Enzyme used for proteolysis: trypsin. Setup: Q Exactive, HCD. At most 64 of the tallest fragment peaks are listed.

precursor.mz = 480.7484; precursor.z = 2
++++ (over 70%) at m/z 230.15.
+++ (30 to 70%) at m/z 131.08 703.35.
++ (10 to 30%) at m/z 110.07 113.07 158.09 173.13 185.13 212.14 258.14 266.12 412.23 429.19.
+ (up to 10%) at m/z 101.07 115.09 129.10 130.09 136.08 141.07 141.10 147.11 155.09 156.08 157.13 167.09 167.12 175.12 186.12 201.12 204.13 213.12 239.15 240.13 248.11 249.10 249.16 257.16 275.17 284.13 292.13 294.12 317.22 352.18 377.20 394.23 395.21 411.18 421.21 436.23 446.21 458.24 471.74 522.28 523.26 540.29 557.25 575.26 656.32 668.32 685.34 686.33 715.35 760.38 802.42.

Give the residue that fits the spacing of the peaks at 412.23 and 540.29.
The peaks are 128.06 apart, matching glutamine (Q) with residue mass 128.06.

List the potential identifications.
[+57.0215]-TVYQHQK
ID confidence: 0.90
Other possibilities: n/a

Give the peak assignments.
147.11 is y1, 275.17 is y2, 412.23 is y3, 540.29 is y4, 703.35 is y5, 352.18 is y5^2, 802.42 is y6, 258.14 is b2, 421.21 is b3, 686.33 is b5, 129.10 is y1-H2O, 130.09 is y1-NH3, 257.16 is y2-H2O, 395.21 is y3-NH3, 522.28 is y4-H2O, 523.26 is y4-NH3, 240.13 is b2-H2O, 668.32 is b5-H2O, 131.08 is a1, 230.15 is a2, 471.74 is parent-H2O^2, 266.12 is int QH, 292.13 is int YQ, 429.19 is int YQH, 557.25 is int YQHQ, 101.07 is Imm-Q, 110.07 is Imm-H, 136.08 is Imm-Y

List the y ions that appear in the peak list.
y1, y2, y3, y4, y5 and y6.

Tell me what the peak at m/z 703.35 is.
At m/z 703.35: y5, corresponding to the last 5 residues (YQHQK), charge 1+.

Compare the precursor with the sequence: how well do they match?
Using the theoretical m/z of 480.7485, one obtains an error of -0.2 ppm.